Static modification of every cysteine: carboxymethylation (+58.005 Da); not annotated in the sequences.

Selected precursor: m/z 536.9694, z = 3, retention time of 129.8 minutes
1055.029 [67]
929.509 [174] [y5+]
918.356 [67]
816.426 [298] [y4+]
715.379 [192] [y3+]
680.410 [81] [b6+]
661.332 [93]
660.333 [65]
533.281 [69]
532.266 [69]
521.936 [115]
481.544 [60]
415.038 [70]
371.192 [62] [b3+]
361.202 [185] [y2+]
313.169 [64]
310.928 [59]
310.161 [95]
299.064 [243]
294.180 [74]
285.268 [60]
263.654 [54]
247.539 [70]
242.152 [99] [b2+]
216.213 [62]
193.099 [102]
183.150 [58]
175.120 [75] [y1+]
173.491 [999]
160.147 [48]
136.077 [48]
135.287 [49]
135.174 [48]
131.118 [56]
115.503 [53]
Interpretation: LQEPIVLTK[Biotin]WR, fairly confident, 90%
Mods: biotinylation on K9
Chemical formula: C75H121N19O18S
Precursor mass error: +0.4 ppm
Backbone bonds with an ion: 7 of 10
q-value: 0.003
Protein's organism: Homo sapiens
Order not shown by the fragments: L1-Q2, P4-V6

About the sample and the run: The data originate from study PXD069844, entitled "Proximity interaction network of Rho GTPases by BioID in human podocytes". The sample derives from Homo sapiens. The sample: material: immortalized podocytes, streptavidin pulldown; treatment: BioID bait Rac1; genotype: wild type. Proteins were proteolysed with trypsin. These spectra were measured on Orbitrap Fusion.